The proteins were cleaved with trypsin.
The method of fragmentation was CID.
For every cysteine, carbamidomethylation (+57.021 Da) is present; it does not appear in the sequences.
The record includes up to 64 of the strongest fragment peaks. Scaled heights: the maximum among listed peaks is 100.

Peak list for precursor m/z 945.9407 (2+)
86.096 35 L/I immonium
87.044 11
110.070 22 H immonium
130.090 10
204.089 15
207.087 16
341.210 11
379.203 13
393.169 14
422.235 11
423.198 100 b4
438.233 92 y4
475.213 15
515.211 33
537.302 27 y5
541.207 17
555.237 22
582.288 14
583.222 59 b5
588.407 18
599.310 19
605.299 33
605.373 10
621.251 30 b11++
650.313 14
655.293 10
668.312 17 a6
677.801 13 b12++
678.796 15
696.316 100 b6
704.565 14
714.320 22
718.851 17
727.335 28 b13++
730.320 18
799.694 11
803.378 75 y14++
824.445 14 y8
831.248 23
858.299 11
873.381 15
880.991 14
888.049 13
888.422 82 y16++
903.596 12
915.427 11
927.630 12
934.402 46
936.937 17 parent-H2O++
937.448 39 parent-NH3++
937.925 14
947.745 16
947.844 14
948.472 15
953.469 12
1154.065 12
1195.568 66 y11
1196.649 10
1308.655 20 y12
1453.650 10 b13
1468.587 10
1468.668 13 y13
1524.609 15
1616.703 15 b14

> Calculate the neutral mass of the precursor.
It is 1889.867 Da, since (m/z − 1.00728) × 2 gives that value.

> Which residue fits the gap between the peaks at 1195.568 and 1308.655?
It works out to 113.087, which fits leucine or isoleucine (L/I) (residue mass 113.084).

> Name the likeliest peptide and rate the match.
DGIHCLPCNSSLVYGAK (confidence 0.99)

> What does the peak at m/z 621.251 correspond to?
The m/z 621.251 peak is b11++, meaning the first 11 residues (DGIHCLPCNSS), charge 2+.

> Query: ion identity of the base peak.
The peak at m/z 423.198 belongs to b4, i.e. the first 4 residues (DGIH), charge 1+.